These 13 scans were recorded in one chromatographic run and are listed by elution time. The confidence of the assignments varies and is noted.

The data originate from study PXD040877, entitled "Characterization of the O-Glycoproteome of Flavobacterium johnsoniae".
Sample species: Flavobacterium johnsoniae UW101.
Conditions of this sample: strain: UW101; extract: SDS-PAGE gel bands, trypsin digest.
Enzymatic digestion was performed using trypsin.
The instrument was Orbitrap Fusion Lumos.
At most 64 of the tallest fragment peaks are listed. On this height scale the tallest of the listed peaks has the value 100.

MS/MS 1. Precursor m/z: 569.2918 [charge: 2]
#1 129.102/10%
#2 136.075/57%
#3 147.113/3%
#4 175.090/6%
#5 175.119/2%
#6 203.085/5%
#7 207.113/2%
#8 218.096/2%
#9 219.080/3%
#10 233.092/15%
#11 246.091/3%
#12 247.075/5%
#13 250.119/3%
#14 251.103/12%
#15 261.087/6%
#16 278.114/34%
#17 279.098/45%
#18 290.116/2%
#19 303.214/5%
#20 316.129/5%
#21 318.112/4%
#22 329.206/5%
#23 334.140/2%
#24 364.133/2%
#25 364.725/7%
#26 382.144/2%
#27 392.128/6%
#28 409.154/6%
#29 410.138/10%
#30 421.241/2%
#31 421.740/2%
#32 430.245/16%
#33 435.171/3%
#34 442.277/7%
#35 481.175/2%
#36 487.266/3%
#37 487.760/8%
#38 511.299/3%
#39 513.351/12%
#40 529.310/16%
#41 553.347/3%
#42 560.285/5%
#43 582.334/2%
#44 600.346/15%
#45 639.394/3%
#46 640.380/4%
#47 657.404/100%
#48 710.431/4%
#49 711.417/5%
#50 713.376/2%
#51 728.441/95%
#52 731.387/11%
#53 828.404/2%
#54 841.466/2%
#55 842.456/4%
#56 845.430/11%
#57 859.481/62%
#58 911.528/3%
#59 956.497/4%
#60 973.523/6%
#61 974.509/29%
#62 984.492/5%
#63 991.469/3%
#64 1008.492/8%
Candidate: YN(deam)MASGPIRK
Match probability: 0.98
Competing matches: none in contention
Explained peaks:
m/z 147.11: y1
m/z 303.21: y2
m/z 513.35: y4
m/z 657.40: y6
m/z 329.21: y6++
m/z 728.44: y7
m/z 364.73: y7++
m/z 859.48: y8
m/z 430.25: y8++
m/z 974.51: y9
m/z 487.76: y9++
m/z 279.10: b2
m/z 410.14: b3
m/z 481.18: b4
m/z 991.47: b9
m/z 129.10: y1-H2O
m/z 553.35: y5-NH3
m/z 639.39: y6-H2O
m/z 640.38: y6-NH3
m/z 710.43: y7-H2O
m/z 711.42: y7-NH3
m/z 841.47: y8-H2O
m/z 842.46: y8-NH3
m/z 421.24: y8-H2O++
m/z 956.50: y9-H2O
m/z 261.09: b2-H2O
m/z 392.13: b3-H2O
m/z 251.10: a2
m/z 382.14: a3
m/z 560.29: precursor-H2O++
m/z 175.09: int MA-CO
m/z 203.09: int MA
m/z 219.08: int N(deam)M-CO
m/z 247.08: int N(deam)M
m/z 290.12: int MAS
m/z 318.11: int N(deam)MA
m/z 136.08: immonium Y

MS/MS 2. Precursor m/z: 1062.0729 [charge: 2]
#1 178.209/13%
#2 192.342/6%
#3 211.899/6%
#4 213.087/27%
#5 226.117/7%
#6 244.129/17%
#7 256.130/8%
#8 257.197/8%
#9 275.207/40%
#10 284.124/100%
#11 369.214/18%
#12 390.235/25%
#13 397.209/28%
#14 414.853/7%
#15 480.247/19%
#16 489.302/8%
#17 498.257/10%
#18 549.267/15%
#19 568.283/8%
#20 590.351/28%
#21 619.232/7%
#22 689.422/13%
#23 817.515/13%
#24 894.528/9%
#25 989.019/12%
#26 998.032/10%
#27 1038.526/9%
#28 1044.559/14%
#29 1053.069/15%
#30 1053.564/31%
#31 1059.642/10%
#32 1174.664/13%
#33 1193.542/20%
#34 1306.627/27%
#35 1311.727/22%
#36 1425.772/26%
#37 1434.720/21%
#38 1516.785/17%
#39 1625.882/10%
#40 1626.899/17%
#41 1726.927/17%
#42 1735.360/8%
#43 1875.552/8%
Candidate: (+26)-EGAITSLNHDEIKVTVDKK
Match probability: 0.90
Competing matches: none in contention
Explained peaks:
m/z 275.21: y2
m/z 390.24: y3
m/z 489.30: y4
m/z 590.35: y5
m/z 689.42: y6
m/z 817.52: y7
m/z 1059.64: y9
m/z 1174.66: y10
m/z 1311.73: y11
m/z 1425.77: y12
m/z 1625.88: y14
m/z 1726.93: y15
m/z 213.09: b2
m/z 284.12: b3
m/z 397.21: b4
m/z 498.26: b5
m/z 1193.54: b11
m/z 1306.63: b12
m/z 1434.72: b13
m/z 989.02: b18++
m/z 257.20: y2-H2O
m/z 480.25: b5-H2O
m/z 256.13: a3
m/z 369.21: a4
m/z 1053.07: precursor-H2O++
m/z 1053.56: precursor-NH3++
m/z 244.13: int DK
m/z 1626.90: y14 iso1

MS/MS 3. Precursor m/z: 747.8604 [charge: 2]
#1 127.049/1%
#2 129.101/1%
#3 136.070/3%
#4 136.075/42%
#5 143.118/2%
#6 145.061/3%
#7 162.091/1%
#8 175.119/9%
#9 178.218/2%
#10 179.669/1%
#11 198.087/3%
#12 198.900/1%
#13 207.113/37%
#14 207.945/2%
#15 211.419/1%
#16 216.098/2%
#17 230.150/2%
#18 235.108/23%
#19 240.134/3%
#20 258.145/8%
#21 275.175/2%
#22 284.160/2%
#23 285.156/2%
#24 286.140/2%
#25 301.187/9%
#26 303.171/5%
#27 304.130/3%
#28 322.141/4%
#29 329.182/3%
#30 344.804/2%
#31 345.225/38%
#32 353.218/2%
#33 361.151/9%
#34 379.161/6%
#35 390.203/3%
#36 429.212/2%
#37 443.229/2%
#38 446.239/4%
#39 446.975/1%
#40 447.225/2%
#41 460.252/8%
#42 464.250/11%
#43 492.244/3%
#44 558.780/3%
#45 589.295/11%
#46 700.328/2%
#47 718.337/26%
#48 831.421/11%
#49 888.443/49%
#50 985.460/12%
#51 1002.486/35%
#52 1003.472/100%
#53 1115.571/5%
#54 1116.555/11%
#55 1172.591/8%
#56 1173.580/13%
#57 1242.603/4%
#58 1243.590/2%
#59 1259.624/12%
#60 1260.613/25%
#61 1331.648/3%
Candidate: YASGIN(deam)GIEEDGIR
Match probability: 0.99
Competing matches: none in contention
Explained peaks:
m/z 175.12: y1
m/z 345.23: y3
m/z 460.25: y4
m/z 589.30: y5
m/z 718.34: y6
m/z 831.42: y7
m/z 888.44: y8
m/z 1003.47: y9
m/z 1116.56: y10
m/z 558.78: y10++
m/z 1173.58: y11
m/z 1260.61: y12
m/z 1331.65: y13
m/z 235.11: b2
m/z 322.14: b3
m/z 379.16: b4
m/z 492.24: b5
m/z 443.23: y4-NH3
m/z 700.33: y6-H2O
m/z 985.46: y9-H2O
m/z 1242.60: y12-H2O
m/z 1243.59: y12-NH3
m/z 304.13: b3-H2O
m/z 361.15: b4-H2O
m/z 207.11: a2
m/z 464.25: a5
m/z 127.05: int SG-H2O
m/z 145.06: int SG
m/z 198.09: int ASG-H2O
m/z 216.10: int ASG
m/z 240.13: int SGI-H2O
m/z 258.15: int SGI
m/z 286.14: int GIN(deam)
m/z 329.18: int ASGI
m/z 136.08: immonium Y

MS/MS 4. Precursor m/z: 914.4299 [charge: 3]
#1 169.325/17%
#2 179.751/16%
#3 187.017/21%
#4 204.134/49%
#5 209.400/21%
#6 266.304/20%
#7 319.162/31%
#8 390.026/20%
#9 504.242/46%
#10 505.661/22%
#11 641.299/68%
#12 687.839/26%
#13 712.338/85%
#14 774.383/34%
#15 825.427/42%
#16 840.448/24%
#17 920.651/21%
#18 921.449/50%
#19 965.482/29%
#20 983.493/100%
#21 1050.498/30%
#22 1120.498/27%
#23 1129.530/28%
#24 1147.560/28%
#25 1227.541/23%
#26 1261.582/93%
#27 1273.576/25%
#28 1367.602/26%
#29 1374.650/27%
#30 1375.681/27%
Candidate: KIEGAGM(ox)AFESETIDYGTIAHNADGK
Match probability: 0.90
Competing matches: none in contention
Explained peaks:
m/z 204.13: y2
m/z 319.16: y3
m/z 504.24: y5
m/z 641.30: y6
m/z 712.34: y7
m/z 825.43: y8
m/z 983.49: y10
m/z 1261.58: y12
m/z 1374.65: y13
m/z 687.84: y13++
m/z 774.38: b8
m/z 921.45: b9
m/z 1050.50: b10
m/z 1367.60: b13
m/z 965.48: y10-H2O
m/z 1129.53: y11-NH3
m/z 1120.50: b11-NH3

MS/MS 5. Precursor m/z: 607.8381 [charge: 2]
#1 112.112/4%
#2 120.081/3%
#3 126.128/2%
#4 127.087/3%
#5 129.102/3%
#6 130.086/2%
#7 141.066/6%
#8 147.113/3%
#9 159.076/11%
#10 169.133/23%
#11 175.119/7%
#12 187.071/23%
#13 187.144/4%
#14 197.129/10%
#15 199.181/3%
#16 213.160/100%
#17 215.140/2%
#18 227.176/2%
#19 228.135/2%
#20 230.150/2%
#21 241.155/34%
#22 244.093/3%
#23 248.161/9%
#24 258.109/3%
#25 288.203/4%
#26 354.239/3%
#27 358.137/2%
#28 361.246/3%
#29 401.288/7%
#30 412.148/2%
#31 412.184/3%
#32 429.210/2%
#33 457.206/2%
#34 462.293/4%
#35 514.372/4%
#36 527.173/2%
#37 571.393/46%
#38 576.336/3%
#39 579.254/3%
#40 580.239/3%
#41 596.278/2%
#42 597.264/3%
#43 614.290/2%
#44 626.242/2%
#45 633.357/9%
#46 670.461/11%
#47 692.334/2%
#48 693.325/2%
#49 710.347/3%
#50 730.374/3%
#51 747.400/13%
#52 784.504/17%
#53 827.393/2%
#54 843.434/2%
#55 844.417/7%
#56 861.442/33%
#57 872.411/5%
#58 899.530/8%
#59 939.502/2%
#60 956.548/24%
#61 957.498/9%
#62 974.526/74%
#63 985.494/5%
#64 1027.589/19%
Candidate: (+26)-TILNNGNTITK
Match probability: 0.75
Competing matches: none in contention
Explained peaks:
m/z 147.11: y1
m/z 248.16: y2
m/z 361.25: y3
m/z 462.29: y4
m/z 576.34: y5
m/z 633.36: y6
m/z 747.40: y7
m/z 861.44: y8
m/z 974.53: y9
m/z 241.16: b2
m/z 354.24: b3
m/z 129.10: y1-H2O
m/z 130.09: y1-NH3
m/z 230.15: y2-H2O
m/z 730.37: y7-NH3
m/z 843.43: y8-H2O
m/z 844.42: y8-NH3
m/z 957.50: y9-NH3
m/z 213.16: a2
m/z 187.14: int TI-CO
m/z 197.13: int TI-H2O
m/z 199.18: int IL-CO
m/z 215.14: int TI
m/z 227.18: int IL
m/z 228.14: int LN

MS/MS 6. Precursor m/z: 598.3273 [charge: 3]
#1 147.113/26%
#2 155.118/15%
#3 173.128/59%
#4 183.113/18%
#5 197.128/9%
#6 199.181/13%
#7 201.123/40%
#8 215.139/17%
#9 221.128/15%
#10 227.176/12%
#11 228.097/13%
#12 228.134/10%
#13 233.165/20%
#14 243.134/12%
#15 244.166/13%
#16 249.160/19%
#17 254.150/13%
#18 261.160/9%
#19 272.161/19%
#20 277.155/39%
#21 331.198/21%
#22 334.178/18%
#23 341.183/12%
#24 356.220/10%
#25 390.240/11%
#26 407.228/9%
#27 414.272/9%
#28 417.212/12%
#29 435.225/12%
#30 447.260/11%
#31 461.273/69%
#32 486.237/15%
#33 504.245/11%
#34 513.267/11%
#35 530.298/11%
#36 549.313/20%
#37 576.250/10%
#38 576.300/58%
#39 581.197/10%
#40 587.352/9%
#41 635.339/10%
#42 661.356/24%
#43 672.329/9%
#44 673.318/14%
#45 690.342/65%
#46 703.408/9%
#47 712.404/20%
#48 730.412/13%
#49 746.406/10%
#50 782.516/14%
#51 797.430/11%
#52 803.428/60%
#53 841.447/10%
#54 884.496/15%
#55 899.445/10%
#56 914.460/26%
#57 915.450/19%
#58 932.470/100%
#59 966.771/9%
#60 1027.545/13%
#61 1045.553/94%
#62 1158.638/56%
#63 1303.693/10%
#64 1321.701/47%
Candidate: LSTGIYLIELNN(deam)GKEK
Match probability: 0.99
Competing matches: none in contention
Explained peaks:
m/z 147.11: y1
m/z 461.27: y4
m/z 576.30: y5
m/z 690.34: y6
m/z 803.43: y7
m/z 932.47: y8
m/z 1045.55: y9
m/z 1158.64: y10
m/z 1321.70: y11
m/z 661.36: y11++
m/z 746.41: y13++
m/z 201.12: b2
m/z 635.34: b6
m/z 672.33: y6-H2O
m/z 673.32: y6-NH3
m/z 914.46: y8-H2O
m/z 915.45: y8-NH3
m/z 1027.55: y9-H2O
m/z 1303.69: y11-H2O
m/z 183.11: b2-H2O
m/z 341.18: b4-H2O
m/z 730.41: b7-H2O
m/z 173.13: a2
m/z 199.18: int LI-CO
m/z 215.14: int IE-CO
m/z 227.18: int LI
m/z 228.13: int LN
m/z 243.13: int IE
m/z 249.16: int IY-CO
m/z 254.15: int TGI-H2O
m/z 272.16: int TGI
m/z 277.16: int IY
m/z 334.18: int GIY
m/z 356.22: int LIE
m/z 390.24: int IYL
m/z 435.23: int TGIY
m/z 447.26: int GIYL

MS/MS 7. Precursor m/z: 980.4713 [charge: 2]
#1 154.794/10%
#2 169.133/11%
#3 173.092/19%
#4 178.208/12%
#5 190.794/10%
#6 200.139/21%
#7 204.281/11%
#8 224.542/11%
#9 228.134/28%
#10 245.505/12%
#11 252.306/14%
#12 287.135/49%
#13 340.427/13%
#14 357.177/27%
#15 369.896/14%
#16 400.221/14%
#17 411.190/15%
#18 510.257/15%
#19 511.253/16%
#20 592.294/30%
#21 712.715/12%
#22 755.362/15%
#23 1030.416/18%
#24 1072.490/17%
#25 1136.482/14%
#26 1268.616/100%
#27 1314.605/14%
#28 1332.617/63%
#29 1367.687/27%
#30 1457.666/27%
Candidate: TANLEVPVSM(ox)FYSSN(deam)GVK
Match probability: 0.75
Competing matches: none in contention
Explained peaks:
m/z 592.29: y6
m/z 755.36: y7
m/z 1136.48: y10
m/z 1332.62: y12
m/z 173.09: b2
m/z 287.14: b3
m/z 400.22: b4
m/z 1072.49: y10-CH4SO
m/z 1268.62: y12-CH4SO
m/z 1314.61: y12-H2O
m/z 1367.69: y13-CH4SO
m/z 511.25: b5-H2O
m/z 357.18: int NLE

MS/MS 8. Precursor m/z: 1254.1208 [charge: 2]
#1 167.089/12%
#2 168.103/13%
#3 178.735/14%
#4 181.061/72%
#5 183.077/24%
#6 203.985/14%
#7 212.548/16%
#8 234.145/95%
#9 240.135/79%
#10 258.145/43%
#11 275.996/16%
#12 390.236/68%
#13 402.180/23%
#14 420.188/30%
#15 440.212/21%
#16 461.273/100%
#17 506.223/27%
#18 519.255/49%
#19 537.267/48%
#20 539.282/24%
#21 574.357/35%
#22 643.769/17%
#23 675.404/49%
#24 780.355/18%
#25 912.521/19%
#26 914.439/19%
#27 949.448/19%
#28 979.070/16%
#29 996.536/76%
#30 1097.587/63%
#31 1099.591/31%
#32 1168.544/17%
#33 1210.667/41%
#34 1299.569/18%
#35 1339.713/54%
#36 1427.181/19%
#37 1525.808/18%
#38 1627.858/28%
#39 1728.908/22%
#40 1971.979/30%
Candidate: SAEKVNETTWELTGTYTIAGVSK with a sodium ion in place of a proton (+21.982 Da) (unlocalised)
Match probability: 0.90
Competing matches: none in contention
Explained peaks:
m/z 234.15: y2
m/z 390.24: y4
m/z 461.27: y5
m/z 574.36: y6
m/z 675.40: y7
m/z 996.54: y10
m/z 1097.59: y11
m/z 1210.67: y12
m/z 1339.71: y13
m/z 1525.81: y14
m/z 537.27: b5
m/z 780.36: b7
m/z 420.19: b4-H2O
m/z 519.26: b5-H2O

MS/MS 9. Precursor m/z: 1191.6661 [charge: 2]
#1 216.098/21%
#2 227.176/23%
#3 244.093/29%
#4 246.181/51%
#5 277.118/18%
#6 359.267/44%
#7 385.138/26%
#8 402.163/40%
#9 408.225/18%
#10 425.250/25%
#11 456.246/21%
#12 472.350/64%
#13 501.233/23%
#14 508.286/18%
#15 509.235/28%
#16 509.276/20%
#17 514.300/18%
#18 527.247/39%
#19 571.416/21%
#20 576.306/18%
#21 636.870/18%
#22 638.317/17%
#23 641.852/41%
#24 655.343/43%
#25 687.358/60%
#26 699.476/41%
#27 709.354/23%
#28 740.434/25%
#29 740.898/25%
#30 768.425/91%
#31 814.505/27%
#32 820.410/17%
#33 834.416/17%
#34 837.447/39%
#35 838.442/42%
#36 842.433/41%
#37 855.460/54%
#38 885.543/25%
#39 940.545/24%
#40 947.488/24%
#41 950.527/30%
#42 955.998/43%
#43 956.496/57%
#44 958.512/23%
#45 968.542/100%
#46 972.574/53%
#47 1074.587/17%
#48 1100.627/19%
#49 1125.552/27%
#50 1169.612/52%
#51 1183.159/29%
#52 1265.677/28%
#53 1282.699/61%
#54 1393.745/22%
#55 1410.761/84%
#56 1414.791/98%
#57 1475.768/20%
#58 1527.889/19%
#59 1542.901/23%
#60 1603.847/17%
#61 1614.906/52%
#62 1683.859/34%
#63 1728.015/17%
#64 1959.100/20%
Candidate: (+26)-KVGNTELSISNLQSADQVLLVK
Match probability: 0.75
Competing matches: none in contention
Explained peaks:
m/z 246.18: y2
m/z 359.27: y3
m/z 472.35: y4
m/z 571.42: y5
m/z 699.48: y6
m/z 814.51: y7
m/z 885.54: y8
m/z 972.57: y9
m/z 1100.63: y10
m/z 1414.79: y13
m/z 1527.89: y14
m/z 1614.91: y15
m/z 1728.02: y16
m/z 425.25: b4
m/z 655.34: b6
m/z 768.43: b7
m/z 855.46: b8
m/z 968.54: b9
m/z 1169.61: b11
m/z 1282.70: b12
m/z 641.85: b12++
m/z 1410.76: b13
m/z 1683.86: b16
m/z 842.43: b16++
m/z 956.00: b18++
m/z 408.23: b4-NH3
m/z 508.29: b5-H2O
m/z 509.28: b5-NH3
m/z 638.32: b6-NH3
m/z 837.45: b8-H2O
m/z 838.44: b8-NH3
m/z 950.53: b9-H2O
m/z 576.31: b11-H2O++
m/z 1265.68: b12-NH3
m/z 1393.75: b13-NH3
m/z 947.49: b18-NH3++
m/z 740.43: a7
m/z 940.55: a9
m/z 1183.16: precursor-NH3++
m/z 216.10: int NT
m/z 227.18: int LL
m/z 244.09: int DQ
m/z 402.16: int GNTE
m/z 456.25: int DQVL
m/z 956.50: b18++ iso1

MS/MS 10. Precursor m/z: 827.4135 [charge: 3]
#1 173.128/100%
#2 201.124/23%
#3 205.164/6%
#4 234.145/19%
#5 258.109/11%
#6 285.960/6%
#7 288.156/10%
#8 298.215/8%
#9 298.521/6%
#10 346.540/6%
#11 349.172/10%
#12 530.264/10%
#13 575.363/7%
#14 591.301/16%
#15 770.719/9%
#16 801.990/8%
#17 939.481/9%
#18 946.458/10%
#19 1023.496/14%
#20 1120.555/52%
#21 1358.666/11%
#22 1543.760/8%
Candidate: TVSSTLDFTGITHPGFLDIEDSK
Match probability: 0.90
Competing matches: none in contention
Explained peaks:
m/z 234.15: y2
m/z 349.17: y3
m/z 591.30: y5
m/z 1023.50: y9
m/z 1120.56: y10
m/z 1358.67: y12
m/z 946.46: y17++
m/z 201.12: b2
m/z 288.16: b3
m/z 173.13: a2
m/z 530.26: int PGFLD

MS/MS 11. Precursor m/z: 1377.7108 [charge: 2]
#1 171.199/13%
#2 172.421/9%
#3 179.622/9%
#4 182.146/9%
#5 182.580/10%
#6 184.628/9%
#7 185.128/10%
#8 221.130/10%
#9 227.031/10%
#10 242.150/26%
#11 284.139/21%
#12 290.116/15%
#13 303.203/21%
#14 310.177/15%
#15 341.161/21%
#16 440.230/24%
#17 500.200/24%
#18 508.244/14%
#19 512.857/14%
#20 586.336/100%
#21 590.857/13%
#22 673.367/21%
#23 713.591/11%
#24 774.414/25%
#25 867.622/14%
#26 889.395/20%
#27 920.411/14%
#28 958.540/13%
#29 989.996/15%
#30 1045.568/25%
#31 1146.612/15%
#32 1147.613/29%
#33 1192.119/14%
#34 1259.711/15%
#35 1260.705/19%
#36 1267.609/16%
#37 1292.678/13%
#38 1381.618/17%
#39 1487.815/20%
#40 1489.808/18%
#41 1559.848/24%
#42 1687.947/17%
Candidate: IAGMTTDTEFKADIITSALTSPWGVK isolated at M+1
Match probability: 0.99
Competing matches: none in contention
Explained peaks:
m/z 303.20: y3
m/z 586.34: y5
m/z 673.37: y6
m/z 774.41: y7
m/z 958.54: y9
m/z 1045.57: y10
m/z 1146.61: y11
m/z 1259.71: y12
m/z 1487.82: y14
m/z 185.13: b2
m/z 242.15: b3
m/z 920.41: b9
m/z 1381.62: b13
m/z 284.14: int PW
m/z 290.12: int GMT
m/z 341.16: int PWG
m/z 440.23: int PWGV
m/z 1147.61: y11 iso1
m/z 1260.71: y12 iso1

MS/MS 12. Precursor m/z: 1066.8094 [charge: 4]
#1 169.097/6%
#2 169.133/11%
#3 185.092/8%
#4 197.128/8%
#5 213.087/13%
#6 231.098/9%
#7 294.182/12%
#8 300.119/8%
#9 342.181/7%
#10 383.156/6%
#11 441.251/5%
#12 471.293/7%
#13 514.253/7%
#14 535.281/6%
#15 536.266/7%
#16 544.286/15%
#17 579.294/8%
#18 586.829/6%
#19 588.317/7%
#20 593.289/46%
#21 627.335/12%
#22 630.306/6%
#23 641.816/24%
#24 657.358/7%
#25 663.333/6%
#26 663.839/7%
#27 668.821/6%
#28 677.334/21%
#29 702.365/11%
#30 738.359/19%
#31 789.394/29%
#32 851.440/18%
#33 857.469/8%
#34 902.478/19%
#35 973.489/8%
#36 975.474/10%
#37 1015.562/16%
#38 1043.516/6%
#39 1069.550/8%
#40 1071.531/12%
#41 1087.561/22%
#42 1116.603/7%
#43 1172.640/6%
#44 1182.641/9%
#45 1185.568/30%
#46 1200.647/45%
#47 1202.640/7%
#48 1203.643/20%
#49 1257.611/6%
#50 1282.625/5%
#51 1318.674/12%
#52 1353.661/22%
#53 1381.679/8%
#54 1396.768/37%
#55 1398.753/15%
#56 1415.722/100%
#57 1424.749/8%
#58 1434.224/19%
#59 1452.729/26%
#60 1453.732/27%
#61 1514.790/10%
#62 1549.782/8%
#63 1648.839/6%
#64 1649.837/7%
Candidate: KVKN(deam)GETVTEIPVPPFTASHIGYNPAVPDSTLLSNFFFK isolated at M+1
Match probability: 0.90
Competing matches: none in contention
Explained peaks:
m/z 294.18: y2
m/z 441.25: y3
m/z 588.32: y4
m/z 702.37: y5
m/z 789.39: y6
m/z 902.48: y7
m/z 1015.56: y8
m/z 1116.60: y9
m/z 1203.64: y10
m/z 1318.67: y11
m/z 1415.72: y12
m/z 1514.79: y13
m/z 1434.22: y26++
m/z 471.29: b4
m/z 657.36: b6
m/z 857.47: b8
m/z 1087.56: b10
m/z 544.29: b10++
m/z 1200.65: b11
m/z 1396.77: b13
m/z 1424.75: b27++
m/z 1069.55: b10-H2O
m/z 535.28: b10-H2O++
m/z 1182.64: b11-H2O
m/z 169.10: int PA
m/z 169.13: int PV-CO
m/z 185.09: int PD-CO
m/z 197.13: int PV
m/z 213.09: int PD
m/z 231.10: int ET
m/z 300.12: int PDS
m/z 342.18: int PPF
m/z 514.25: int PDSTL
m/z 627.34: int PDSTLL

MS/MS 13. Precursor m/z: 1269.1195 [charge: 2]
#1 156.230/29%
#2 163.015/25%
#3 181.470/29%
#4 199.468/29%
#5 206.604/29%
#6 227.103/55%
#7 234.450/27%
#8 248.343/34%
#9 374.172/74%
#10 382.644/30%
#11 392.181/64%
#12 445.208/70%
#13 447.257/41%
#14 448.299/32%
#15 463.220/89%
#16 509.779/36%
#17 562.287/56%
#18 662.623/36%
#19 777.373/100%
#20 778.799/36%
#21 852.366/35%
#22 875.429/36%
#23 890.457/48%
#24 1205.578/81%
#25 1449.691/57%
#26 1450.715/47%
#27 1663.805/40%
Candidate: (ac)-TTFAVQNAGGVMIWELSQDATGAK
Match probability: 0.40
Competing matches: none in contention
Explained peaks:
m/z 447.26: y5
m/z 777.37: y8
m/z 890.46: y9
m/z 1205.58: y11
m/z 1449.69: y13
m/z 392.18: b3
m/z 463.22: b4
m/z 562.29: b5
m/z 875.43: b8
m/z 227.10: b2-H2O
m/z 374.17: b3-H2O
m/z 445.21: b4-H2O